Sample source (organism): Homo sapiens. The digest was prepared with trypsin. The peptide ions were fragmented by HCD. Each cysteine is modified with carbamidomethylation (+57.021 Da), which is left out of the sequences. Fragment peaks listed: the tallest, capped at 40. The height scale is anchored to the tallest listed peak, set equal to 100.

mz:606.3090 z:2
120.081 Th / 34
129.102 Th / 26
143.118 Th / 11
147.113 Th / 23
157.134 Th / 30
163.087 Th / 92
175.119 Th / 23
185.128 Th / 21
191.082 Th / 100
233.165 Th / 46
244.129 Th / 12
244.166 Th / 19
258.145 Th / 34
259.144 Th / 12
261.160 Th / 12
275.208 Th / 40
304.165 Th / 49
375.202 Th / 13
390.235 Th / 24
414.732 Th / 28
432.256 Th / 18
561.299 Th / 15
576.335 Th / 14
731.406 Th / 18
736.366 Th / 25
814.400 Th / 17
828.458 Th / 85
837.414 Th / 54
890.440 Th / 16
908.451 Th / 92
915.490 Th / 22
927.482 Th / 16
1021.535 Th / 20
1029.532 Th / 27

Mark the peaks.
y1 +K 147.11, y2 +K 275.21, y3 +D 390.24, y5 +SV 576.34, y6 +C 736.37, y7 +T 837.41, y8 +A 908.45, y9 +I 1021.54, b1 +[Carbamyl]-F 191.08, b2 +I 304.17, b3 +A 375.20, y1-H2O 129.10, y8-H2O 890.44, a1 163.09, int(IA-CO) 157.13, int(IA) 185.13, int(DK) 244.13, F immonium 120.08

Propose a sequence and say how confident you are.
[Carbamyl]-FIATCSVDKK
How sure: 99%

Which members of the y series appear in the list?
y1, y2, y3, y5, y6, y7, y8 and y9.

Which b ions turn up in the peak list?
b1, b2 and b3.

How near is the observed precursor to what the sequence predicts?
theoretical_mz=606.3081; error=+1.5 ppm.